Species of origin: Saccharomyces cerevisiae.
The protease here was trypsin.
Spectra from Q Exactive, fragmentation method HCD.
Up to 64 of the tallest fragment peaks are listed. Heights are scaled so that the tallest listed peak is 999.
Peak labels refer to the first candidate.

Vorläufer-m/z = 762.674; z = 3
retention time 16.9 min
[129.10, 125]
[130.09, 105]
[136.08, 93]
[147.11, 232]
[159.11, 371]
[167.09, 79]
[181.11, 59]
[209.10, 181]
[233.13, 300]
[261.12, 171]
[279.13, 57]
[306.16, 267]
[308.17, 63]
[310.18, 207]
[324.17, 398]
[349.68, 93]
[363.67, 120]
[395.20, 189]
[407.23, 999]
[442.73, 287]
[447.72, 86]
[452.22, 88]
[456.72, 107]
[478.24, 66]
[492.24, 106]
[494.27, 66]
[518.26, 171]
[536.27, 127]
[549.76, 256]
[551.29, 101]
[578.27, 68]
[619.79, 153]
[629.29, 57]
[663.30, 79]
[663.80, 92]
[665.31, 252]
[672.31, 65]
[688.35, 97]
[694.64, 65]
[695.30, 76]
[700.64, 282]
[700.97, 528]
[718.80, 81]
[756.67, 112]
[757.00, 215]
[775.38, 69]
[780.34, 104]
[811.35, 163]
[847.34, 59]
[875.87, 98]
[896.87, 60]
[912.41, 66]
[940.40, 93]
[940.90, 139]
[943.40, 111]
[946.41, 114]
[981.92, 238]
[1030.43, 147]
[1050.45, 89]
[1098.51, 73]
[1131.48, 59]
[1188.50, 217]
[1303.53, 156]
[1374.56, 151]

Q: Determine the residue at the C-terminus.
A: Lysine, written K.

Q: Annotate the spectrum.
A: 147.11 = y1 +K; 310.18 = y2 +Y; 407.23 = y3 +P; 536.27 = y4 +E; 665.31 = y5 +E; 780.34 = y6 +D; 943.40 = y7 +Y; 1030.43 = y8 +S; 1131.48 = y9 +T; 1188.50 = y10 +G; 1303.53 = y11 +D; 1374.56 = y12 +A; 896.87 = y15++ +H[Carbamidomethyl]SH; 946.41 = y16++ +V; 981.92 = y17++ +A; 1050.45 = y18++ +H; 700.64 = y18+++; 324.17 = b3 +SVH; 395.20 = b4 +A; 494.27 = b5 +V; 688.35 = b6 +H[Carbamidomethyl]; 775.38 = b7 +S; 456.72 = b8++ +H; 492.24 = b9++ +A; 1098.51 = b10 +D; 549.76 = b10++; 578.27 = b11++ +G; 672.31 = b13++ +TS; 811.35 = b15++ +YD; 875.87 = b16++ +E; 940.40 = b17++ +E; 129.10 = y1-H2O; 130.09 = y1-NH3; 518.26 = y4-H2O; 306.16 = b3-H2O; 447.72 = b8-H2O++; 619.79 = b12-H2O++; 663.30 = b13-H2O++; 159.11 = a2; 756.67 = precursor-H2O+++; 757.00 = precursor-NH3+++; 181.11 = HA-CO internal; 209.10 = HA internal; 233.13 = PY-CO internal; 261.12 = PY internal; 308.17 = VHA internal; 452.22 = AVH[Carbamidomethyl]S internal; 136.08 = imm(Y); 663.80 = b13-H2O++ M+1; 700.97 = y18+++ M+1; 940.90 = b17++ M+1

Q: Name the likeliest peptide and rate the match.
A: SVHAVH[Carbamidomethyl]SHADGTSYDEEPYK
Estimated probability: 0.90